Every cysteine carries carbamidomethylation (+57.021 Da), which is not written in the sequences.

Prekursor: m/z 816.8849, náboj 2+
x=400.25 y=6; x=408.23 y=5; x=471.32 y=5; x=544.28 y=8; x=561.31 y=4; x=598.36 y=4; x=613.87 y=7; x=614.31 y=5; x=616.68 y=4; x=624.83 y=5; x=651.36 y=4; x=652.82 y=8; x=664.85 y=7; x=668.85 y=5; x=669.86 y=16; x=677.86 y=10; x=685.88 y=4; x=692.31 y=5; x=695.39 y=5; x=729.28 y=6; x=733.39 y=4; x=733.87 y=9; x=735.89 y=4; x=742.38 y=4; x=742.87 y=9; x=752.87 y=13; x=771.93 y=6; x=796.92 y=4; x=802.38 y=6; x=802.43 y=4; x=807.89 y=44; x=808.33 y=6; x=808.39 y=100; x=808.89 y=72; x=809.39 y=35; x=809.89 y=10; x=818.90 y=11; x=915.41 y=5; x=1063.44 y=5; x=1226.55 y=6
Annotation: y(4) at 544.28, y(8) at 1063.44, y(11) 2+ +AGL at 652.82, y(13) 2+ +SI at 752.87, b(4) at 400.25, b(11) at 1226.55, b(12) 2+ +K at 677.86, precursor-H2O 2+ at 807.89
Leading candidate: QSIAGLEENFHKEM (confident, 99%)
PTMs: none; Chemical formula: C70H109N19O24S; Precursor error: -3.7 ppm; Explained intensity: 21%; Bonds covered: 7 of 13; Protein match: Myc box-dependent-interacting protein 1 (BIN1, O00499); Position in protein: 243-256; Species: Homo sapiens; Peptide ends: one end was not made by the enzyme

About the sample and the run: Derived from Homo sapiens. Experimental condition: material: neural retina; clinical group: healthy (no visual impairment). Protease: chymotrypsin. The measurements were made on timsTOF Pro 2. Fragments were measured at unit resolution, so match them within 0.5 m/z.